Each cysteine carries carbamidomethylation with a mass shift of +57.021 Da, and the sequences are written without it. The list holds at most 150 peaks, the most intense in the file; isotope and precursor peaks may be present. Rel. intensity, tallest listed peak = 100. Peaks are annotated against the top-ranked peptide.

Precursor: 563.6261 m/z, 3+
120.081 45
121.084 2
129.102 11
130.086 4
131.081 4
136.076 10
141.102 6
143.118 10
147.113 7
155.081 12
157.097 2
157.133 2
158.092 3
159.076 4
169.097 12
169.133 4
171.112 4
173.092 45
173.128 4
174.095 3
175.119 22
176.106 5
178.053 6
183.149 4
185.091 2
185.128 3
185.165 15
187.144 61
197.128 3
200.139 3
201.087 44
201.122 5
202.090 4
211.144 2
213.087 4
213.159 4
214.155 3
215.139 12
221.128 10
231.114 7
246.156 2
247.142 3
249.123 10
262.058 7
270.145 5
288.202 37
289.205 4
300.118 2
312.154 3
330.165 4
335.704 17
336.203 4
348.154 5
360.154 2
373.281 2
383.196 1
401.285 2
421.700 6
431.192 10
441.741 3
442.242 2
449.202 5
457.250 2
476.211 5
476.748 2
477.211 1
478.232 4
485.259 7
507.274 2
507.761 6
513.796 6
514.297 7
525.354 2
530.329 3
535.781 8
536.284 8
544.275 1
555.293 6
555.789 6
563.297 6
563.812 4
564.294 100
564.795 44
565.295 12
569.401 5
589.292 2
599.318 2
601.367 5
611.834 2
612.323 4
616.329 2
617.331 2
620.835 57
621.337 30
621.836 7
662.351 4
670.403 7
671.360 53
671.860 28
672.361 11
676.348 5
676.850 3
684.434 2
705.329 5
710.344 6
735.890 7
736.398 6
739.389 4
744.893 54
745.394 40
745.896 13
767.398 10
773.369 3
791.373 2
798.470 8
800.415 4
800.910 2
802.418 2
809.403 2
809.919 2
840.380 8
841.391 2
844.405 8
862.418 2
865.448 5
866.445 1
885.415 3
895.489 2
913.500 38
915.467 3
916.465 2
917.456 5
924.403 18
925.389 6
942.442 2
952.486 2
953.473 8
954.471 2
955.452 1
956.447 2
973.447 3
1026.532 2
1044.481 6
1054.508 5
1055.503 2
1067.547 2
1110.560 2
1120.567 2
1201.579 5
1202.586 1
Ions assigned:
y_1 175.12
y_2 288.20
y_4 514.30
y_5 670.40
y_5 2+ 335.70
y_7 2+ 441.74
y_8 2+ 485.26
y_9 2+ 535.78
y_11 2+ 620.84
y_12 2+ 671.36
y_13 2+ 744.89
b_2 201.09
b_3 348.15
b_4 449.20
y_1-NH3 158.09
y_7-NH3 865.45
y_8-NH3 952.49
y_8-NH3 2+ 476.75
y_10-NH3 1110.56
y_10-H2O 2+ 555.29
y_11-H2O 2+ 611.83
y_11-NH3 2+ 612.32
y_12-H2O 2+ 662.35
y_13-H2O 2+ 735.89
y_14-H2O 2+ 800.42
b_4-H2O 431.19
b_5-H2O 544.28
a_2 173.09
int GT-CO 131.08
int IG-CO 143.12
int SP-CO 157.10
int GT 159.08
int IG 171.11
int SP 185.09
int TI-CO 187.14
int TI-H2O 197.13
int PD 213.09
int TI 215.14
int FT-CO 221.13
int FT-H2O 231.11
int FT 249.12
int SPD 300.12
F immonium 120.08
F immonium isotope 121.08
a_2 isotope 174.10
b_2 isotope 202.09
y_2 isotope 289.21
y_5 2+ isotope 336.20
y_7 2+ isotope 442.24
y_9 2+ isotope 536.28
y_11 2+ isotope 621.34
y_11 2+ 2nd isotope 621.84
y_12 2+ isotope 671.86
y_12 2+ 2nd isotope 672.36
y_13-H2O 2+ isotope 736.40
y_13 2+ isotope 745.39
y_13 2+ 2nd isotope 745.90
y_14-H2O 2+ isotope 800.91
y_7-NH3 isotope 866.45
Putative IDs:
  AEFTIGTSPDRPEIR 99%
Formula: C73H117N21O25; Calculated monoisotopic mass: 1687.8529 Da; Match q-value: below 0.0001; Protein match: Cytidylate kinase (cmk, A0A9R0P1M0); Protein positions: 61-75; Protein's organism: Amycolatopsis mediterranei

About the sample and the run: Origin (species): Amycolatopsis mediterranei S699. Conditions of this sample: material: cells. For digestion, trypsin was used. The spectra were recorded on Q Exactive.